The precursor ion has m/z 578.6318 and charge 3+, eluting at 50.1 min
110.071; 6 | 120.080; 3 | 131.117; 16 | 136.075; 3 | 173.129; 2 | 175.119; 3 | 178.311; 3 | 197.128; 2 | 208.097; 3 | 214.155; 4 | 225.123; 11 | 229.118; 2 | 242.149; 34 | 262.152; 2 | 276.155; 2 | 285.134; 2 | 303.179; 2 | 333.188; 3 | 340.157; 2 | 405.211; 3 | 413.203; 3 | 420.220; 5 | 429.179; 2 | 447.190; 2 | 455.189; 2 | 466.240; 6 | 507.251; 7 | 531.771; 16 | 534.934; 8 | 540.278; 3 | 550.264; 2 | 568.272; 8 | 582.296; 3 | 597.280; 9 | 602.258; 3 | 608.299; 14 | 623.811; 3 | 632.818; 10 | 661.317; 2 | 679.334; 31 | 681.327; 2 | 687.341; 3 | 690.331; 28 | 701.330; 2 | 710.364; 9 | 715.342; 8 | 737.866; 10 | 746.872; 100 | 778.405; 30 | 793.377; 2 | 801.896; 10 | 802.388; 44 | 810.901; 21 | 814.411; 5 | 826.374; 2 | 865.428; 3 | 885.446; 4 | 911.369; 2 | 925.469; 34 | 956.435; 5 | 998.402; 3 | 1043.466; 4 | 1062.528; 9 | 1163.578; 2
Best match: IQIDTTHFVATSSASR, probability 99%
Chemical formula: C74H120N22O26
Precursor error: -0.5 ppm
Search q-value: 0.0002
Precursor neutral mass: 1732.874 Da
Residues whose order the peaks leave open: none
Annotated peaks: 110.071: H immonium | 120.080: F immonium | 175.119: y1 | 214.155: a2 | 225.123: b2-17 | 229.118: internal ID | 242.149: b2 | 262.152: y2 | 285.134: internal HF | 333.188: y3 | 405.211: b7^2+ | 420.220: y4 | 455.189: internal DTTH | 507.251: y5 | 531.771: y10^2+ | 582.296: y11^2+ | 608.299: y6 | 623.811: y12-18^2+ | 632.818: y12^2+ | 679.334: y7 | 681.327: y13-18^2+ | 690.331: y13^2+ | 737.866: y14-18^2+ | 746.872: y14^2+ | 778.405: y8 | 801.896: y15-18^2+ | 802.388: y15-17^2+ | 810.901: y15^2+ | 925.469: y9 | 1062.528: y10 | 1163.578: y11

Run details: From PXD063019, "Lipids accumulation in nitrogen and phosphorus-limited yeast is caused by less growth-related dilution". The study's record names Yarrowia lipolytica and Rhodotorula toruloides. The sample: strain: IFO0880; material: cells; method: label-free data-dependent acquisition, Orbitrap Fusion Lumos. Proteolytic enzyme: trypsin. How were the ions fragmented? By HCD.